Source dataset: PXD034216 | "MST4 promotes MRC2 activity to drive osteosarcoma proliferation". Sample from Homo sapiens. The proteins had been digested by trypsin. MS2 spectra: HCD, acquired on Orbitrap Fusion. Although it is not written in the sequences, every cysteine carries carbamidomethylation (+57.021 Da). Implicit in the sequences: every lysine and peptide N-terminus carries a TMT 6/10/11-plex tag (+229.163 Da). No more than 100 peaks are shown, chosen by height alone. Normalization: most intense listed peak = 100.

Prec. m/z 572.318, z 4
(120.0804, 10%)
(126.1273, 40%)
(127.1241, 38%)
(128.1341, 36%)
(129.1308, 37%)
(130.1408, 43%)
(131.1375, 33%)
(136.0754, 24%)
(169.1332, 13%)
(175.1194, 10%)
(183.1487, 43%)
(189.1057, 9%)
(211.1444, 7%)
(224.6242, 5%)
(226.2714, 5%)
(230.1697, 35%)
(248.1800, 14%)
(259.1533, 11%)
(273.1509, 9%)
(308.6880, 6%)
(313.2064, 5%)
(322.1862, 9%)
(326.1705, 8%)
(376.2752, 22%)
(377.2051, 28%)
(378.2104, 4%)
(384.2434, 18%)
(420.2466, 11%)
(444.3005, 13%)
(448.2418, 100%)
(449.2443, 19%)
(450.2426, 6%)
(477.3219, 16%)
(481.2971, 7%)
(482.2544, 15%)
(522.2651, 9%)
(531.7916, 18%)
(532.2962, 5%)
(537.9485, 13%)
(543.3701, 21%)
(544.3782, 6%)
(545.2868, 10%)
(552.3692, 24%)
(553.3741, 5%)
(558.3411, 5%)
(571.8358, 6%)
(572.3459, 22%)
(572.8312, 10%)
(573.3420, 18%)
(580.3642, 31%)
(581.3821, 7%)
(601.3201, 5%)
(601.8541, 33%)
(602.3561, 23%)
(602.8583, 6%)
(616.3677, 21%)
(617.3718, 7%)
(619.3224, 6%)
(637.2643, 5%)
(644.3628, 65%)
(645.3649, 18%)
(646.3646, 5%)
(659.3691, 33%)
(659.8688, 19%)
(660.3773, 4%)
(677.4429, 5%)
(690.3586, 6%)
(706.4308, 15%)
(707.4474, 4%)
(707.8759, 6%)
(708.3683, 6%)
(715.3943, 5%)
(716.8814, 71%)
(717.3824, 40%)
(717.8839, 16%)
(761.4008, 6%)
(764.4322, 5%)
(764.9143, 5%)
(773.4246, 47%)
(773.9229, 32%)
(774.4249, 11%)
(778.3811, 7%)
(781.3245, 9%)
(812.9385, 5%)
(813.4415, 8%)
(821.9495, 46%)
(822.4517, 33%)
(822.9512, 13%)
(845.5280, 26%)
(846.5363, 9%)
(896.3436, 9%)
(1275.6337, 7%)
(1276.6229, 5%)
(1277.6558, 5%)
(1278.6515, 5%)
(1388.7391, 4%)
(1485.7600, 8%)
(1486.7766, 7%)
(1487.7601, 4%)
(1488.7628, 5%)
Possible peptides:
1. M(ox)APVPLDDSNRPASLTK (prob. 0.99)
Mods: oxidation on M1
Molecular formula: C93[13C]8H170N24[15N]2O31S
Theoretical neutral mass: 2285.2455 Da
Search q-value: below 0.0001
Protein: Bcl-2-associated transcription factor 1 (BCLAF1, Q9NYF8)
Protein positions: 551-567
Measured neutral mass: 2285.243 Da
Residues whose order the peaks leave open: P3-V4, N10-R11, P12-A13, S14-L15
Fragment ions:
376.2752  y1
477.3219  y2
677.4429  y4
845.5280  y6
558.3411  y8^2+
601.8541  y9^2+
659.3691  y10^2+
716.8814  y11^2+
773.4246  y12^2+
821.9495  y13^2+
377.2051  b1
448.2418  b2
644.3628  b4
707.8759  y11-H2O^2+
708.3683  y11-NH3^2+
764.9143  y12-NH3^2+
812.9385  y13-H2O^2+
813.4415  y13-NH3^2+
384.2434  b2-CH4SO
481.2971  b3-CH4SO
580.3642  b4-CH4SO
420.2466  a2
616.3677  a4
183.1487  int. PL-CO
211.1444  int. PL
326.1705  int. PLD
230.1697  whole tag
126.1273  reporter
127.1241  reporter
128.1341  reporter
129.1308  reporter
130.1408  reporter
131.1375  reporter
378.2104  b1 isotope
449.2443  b2 isotope
602.3561  y9^2+ isotope
602.8583  y9^2+ 2nd isotope
617.3718  a4 isotope
645.3649  b4 isotope
646.3646  b4 2nd isotope
659.8688  y10^2+ isotope
717.3824  y11^2+ isotope
717.8839  y11^2+ 2nd isotope
773.9229  y12^2+ isotope
774.4249  y12^2+ 2nd isotope
822.4517  y13^2+ isotope
822.9512  y13^2+ 2nd isotope
846.5363  y6 isotope